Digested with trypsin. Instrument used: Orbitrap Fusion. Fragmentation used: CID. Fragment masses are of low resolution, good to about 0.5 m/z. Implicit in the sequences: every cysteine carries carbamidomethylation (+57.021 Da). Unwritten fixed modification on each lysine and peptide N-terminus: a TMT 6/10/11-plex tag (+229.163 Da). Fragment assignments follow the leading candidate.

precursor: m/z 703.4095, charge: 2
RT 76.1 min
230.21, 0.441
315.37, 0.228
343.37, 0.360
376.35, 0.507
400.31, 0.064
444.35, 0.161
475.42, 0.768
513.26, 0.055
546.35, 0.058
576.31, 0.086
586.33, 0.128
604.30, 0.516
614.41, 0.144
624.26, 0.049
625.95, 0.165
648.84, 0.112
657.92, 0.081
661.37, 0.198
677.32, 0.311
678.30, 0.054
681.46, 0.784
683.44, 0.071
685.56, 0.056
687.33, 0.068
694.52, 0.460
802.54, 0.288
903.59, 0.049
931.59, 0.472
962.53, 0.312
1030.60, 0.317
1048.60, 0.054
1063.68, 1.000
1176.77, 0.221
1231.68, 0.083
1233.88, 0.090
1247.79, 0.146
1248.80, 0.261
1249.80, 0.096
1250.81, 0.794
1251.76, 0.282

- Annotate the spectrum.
  376.35 (y1), 475.42 (y2), 962.53 (y6), 1063.68 (y7), 343.37 (b1), 444.35 (b2), 931.59 (b6), 1030.60 (b7), 683.44 (y4-18), 586.33 (b3-18), 687.33 (b4-18), 315.37 (a1), 576.31 (a3), 903.59 (a6), 604.30 (b3 or y3), 802.54 (y5 or b5), 694.52 (precursor-18^2+)

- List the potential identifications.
  ITCTPEVK (very strong)

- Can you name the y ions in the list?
  y1, y2, y6 and y7.

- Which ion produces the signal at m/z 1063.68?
  That's y7 at m/z 1063.68, in other words the last 7 residues (TCTPEVK), charge 1+.

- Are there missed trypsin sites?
  No missed sites.